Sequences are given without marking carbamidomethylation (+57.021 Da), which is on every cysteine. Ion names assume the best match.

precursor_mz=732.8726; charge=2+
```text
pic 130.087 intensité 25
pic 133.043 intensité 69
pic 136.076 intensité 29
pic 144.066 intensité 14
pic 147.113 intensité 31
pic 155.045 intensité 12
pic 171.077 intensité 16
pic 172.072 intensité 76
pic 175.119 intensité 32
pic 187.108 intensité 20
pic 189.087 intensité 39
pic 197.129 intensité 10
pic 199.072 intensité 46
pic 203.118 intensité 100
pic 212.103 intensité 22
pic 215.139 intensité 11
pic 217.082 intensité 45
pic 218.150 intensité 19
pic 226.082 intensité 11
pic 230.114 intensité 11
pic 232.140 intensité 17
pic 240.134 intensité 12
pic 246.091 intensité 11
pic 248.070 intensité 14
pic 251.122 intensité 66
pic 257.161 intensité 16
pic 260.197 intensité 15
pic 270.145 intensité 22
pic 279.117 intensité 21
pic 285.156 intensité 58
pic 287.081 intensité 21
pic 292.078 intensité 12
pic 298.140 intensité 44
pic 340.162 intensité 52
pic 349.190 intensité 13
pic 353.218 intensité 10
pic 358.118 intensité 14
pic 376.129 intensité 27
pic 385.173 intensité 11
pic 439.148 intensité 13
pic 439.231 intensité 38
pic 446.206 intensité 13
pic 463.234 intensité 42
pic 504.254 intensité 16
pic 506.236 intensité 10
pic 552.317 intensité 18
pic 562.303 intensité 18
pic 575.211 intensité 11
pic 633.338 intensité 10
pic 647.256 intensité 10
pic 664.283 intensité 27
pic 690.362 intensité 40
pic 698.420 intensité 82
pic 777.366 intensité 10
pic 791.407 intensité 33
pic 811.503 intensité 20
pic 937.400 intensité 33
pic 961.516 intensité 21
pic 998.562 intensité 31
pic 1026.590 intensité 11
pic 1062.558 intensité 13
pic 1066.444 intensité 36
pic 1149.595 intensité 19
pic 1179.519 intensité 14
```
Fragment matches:
  147.113 y1
  218.150 y2
  349.190 y3
  463.234 y4
  562.303 y5
  633.338 y6
  690.362 y7
  791.407 y8
  961.516 y10
  1062.558 y11
  1149.595 y12
  217.082 b2
  130.087 y1-NH3
  446.206 y4-NH3
  199.072 b2-H2O
  298.140 b3-H2O
  385.173 b4-H2O
  189.087 a2
  212.103 int(TGA-H2O)
  230.114 int(TGA)
  285.156 int(AVN)
Proposed sequence: DTVSTGLTGAVNMAK
Match confidence: firm
Elemental formula: C60H105N17O23S | Monoisotopic mass: 1463.7290 Da | Backbone bonds with an ion: 12 of 14 | From protein: Perilipin-4 (PLIN4, A0A3Q2LFC7) | Species: Equus caballus | Neutral mass: 1463.731 Da

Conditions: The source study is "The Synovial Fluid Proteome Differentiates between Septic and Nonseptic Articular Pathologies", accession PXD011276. Source species: Equus caballus. The study profiles the equine synovial fluid proteome to find protein markers that separate septic from non-septic joint disease, and osteoarthritis from osteochondrosis. Synovial fluid from clinically diagnosed horses and from healthy abattoir joints was compared by label-free quantitative proteomics. The runs here cover the healthy, osteoarthritis and osteochondrosis groups. Experimental condition: material: synovial fluid; health: healthy; collection: post mortem, abattoir; extract: ProteoMiner low-abundance protein enrichment, on-bead tryptic digest. Digest: trypsin. What were the spectra measured on? Q Exactive.